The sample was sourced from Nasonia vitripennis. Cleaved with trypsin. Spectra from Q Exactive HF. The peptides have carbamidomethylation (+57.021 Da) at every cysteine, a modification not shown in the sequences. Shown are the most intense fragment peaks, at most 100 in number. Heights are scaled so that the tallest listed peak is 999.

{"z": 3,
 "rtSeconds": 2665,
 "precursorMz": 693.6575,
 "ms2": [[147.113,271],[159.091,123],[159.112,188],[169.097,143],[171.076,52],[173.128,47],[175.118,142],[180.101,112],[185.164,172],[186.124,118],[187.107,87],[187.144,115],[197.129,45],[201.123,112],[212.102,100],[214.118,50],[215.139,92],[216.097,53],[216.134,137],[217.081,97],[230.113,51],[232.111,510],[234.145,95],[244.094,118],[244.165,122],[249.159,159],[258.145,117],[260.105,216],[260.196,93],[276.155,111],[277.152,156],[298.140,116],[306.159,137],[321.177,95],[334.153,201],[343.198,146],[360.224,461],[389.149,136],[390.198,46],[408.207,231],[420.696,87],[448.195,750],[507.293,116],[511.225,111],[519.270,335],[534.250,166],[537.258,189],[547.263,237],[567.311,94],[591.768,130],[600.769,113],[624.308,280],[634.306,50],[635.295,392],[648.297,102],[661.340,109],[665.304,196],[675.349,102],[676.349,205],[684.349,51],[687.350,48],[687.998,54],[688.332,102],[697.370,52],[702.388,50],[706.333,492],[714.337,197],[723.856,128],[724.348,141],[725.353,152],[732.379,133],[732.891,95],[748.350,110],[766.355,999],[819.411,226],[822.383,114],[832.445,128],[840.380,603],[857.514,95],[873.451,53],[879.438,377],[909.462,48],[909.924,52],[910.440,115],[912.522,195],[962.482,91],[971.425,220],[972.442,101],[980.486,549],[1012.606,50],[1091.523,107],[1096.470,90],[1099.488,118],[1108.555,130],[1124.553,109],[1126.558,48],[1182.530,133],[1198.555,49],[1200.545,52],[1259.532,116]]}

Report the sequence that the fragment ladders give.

For the precursor at m/z 693.6575 in charge state 3+, the neutral mass is 2077.951 Da.

Stepping through the y ions from the C-terminus, beginning from water plus a proton (19.018):
y1 147.113: +128.095 = K
y2 234.145: +87.032 = S
y3 321.177: +87.032 = S
y4 408.207: +87.030 = S
y5 537.258: +129.051 = E
y6 665.304: +128.046 = Q
y7 766.355: +101.051 = T
y8 879.438: +113.083 = L/I
y9 980.486: +101.048 = T
y10 1108.555: +128.069 = Q
Between the last y ion and the whole peptide (MH+): 970.40 = a gap, not read here

b series, reading in from the N-terminus, initial value a proton (1.007):
b? 216.097: +215.090 = possibly N + T, or Q + S
b? 511.225: +295.128 = a gap, not read here
b? 624.308: +113.083 = L/I
b? 725.353: +101.045 = T
b? 840.380: +115.027 = D
b? 971.425: +131.045 = M
b? 1099.488: +128.063 = Q
b? 1200.545: +101.057 = T

Putting the steps together: [215.090 Da][295.128 Da]LTDMQTLTQESSSK. This is not a full sequence. Each L may be isoleucine.

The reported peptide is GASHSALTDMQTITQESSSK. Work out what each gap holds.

- GAS: calculated 215.091, observed 215.090
- HSA: calculated 295.128, observed 295.128
Peptide mass: 2077.959 Da (calculated).

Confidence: very strong
Fragment assignments:
  766.355 y7
  840.380 b9
  980.486 y9
  879.438 y8
  624.308 b7
  147.113 y1
  408.207 y4
  971.425 b10
  665.304 y6
  537.258 y5
  725.353 b8
  343.198 QTI internal
  216.134 y2-H2O
  1182.530 b12-H2O
  1108.555 y10
  591.768 b12-H2O^2+
  1099.488 b11
  822.383 b9-H2O
  600.769 b12^2+
  511.225 b6
  748.350 y7-H2O
  1091.523 y10-NH3
  648.297 b13-H2O^2+
  234.145 y2
  321.177 y3
  962.482 y9-H2O
  420.696 b9^2+
  216.097 b3
  1200.545 b12
  390.198 y4-H2O